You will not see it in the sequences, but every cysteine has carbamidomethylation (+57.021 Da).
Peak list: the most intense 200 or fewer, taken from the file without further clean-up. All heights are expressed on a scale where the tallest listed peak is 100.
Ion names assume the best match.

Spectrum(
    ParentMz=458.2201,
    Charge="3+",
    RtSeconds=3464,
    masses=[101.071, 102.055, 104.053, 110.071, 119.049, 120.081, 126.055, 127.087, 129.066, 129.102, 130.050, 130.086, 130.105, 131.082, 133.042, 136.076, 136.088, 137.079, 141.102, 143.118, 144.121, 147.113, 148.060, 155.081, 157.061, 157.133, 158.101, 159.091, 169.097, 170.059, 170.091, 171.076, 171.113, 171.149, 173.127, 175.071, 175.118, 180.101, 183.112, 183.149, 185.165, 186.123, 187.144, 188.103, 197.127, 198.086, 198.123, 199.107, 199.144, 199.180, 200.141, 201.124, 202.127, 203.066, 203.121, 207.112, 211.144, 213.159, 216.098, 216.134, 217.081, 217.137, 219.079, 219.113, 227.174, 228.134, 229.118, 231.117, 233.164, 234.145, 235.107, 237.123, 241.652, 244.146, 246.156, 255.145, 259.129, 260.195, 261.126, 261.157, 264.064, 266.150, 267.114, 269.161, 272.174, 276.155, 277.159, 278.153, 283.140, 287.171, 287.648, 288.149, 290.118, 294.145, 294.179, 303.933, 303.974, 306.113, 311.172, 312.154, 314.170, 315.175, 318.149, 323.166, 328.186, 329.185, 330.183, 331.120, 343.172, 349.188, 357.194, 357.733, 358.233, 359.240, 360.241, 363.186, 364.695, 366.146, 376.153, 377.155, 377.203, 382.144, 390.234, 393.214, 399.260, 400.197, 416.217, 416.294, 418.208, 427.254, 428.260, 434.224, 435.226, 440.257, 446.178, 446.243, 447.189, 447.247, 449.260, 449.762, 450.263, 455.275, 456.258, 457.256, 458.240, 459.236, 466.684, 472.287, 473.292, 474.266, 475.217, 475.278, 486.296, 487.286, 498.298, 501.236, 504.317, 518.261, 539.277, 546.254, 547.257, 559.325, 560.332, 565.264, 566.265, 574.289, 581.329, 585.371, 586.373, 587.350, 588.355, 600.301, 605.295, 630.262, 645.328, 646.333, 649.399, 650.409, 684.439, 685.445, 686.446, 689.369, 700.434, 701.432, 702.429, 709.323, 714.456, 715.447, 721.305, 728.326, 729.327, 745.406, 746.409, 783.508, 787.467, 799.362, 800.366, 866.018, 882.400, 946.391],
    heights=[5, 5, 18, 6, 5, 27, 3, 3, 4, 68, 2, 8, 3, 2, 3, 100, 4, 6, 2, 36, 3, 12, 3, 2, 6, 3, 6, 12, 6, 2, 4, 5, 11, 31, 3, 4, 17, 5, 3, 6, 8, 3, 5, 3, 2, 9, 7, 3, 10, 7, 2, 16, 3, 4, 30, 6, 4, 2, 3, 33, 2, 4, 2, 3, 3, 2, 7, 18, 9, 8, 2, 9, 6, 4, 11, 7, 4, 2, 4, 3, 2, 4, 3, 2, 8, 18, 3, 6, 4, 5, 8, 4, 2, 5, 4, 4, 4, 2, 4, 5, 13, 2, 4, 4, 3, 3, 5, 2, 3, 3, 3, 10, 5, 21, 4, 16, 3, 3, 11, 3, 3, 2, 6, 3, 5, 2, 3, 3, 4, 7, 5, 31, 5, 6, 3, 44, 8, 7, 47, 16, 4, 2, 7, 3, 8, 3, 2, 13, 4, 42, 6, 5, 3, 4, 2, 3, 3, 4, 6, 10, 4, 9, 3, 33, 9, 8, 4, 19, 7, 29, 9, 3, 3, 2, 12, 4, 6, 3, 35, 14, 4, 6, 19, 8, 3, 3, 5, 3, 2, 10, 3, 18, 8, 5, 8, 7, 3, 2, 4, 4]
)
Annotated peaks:
- 148.060: y1 +E
- 276.155: y2 +K
- 363.186: y3 +S
- 434.224: y4 +A
- 565.264: y5 +M
- 728.326: y6 +Y
- 799.362: y7 +A
- 946.391: y8 +M(+15.99)
- 199.144: b2 +VV
- 314.170: b3 +D
- 427.254: b4 +L
- 574.289: b5 +M(+15.99)
- 645.328: b6 +A
- 130.050: y1-H2O
- 259.129: y2-NH3
- 416.217: y4-H2O
- 882.400: y8-CH4SO
- 581.329: b6-CH4SO
- 171.149: a2
- 399.260: a4
- 269.161: internal-ASK-H2O
- 287.171: internal-ASK
- 290.118: internal-MAS
- 328.186: internal-VDL
- 366.146: internal-AYM
- 376.153: internal-DLM(+15.99)
- 382.144: internal-M(+15.99)AY
- 418.208: internal-MASK
- 447.189: internal-DLM(+15.99)A
- 475.217: internal-VDLM(+15.99)
- 102.055: imm(E)
- 104.053: imm(M)
- 136.076: imm(Y)
- 137.079: imm(Y) isotope
- 277.159: y2 isotope
- 315.175: b3 isotope
- 377.155: internal-DLM(+15.99) isotope
- 435.226: y4 isotope
- 566.265: y5 isotope
- 646.333: b6 isotope
- 729.327: y6 isotope
- 800.366: y7 isotope
Putative peptide: VVDLM(+15.99)AYMASKE, probability 99%
Modifications: oxidation on M5
Molecular formula: C59H97N13O20S2
Precursor mass error: -2.1 ppm
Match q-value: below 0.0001
Apparently also in the isolation window: QSLLDLAR [z=2] - y1 175.118, b2 216.098, y2 246.156, y3 359.240, y4 474.266, y5 587.350, y6 700.434, y7 787.467

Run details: Biological source: Mus musculus. Digestion: trypsin. Spectra were acquired by HCD fragmentation; the instrument was Q Exactive HF.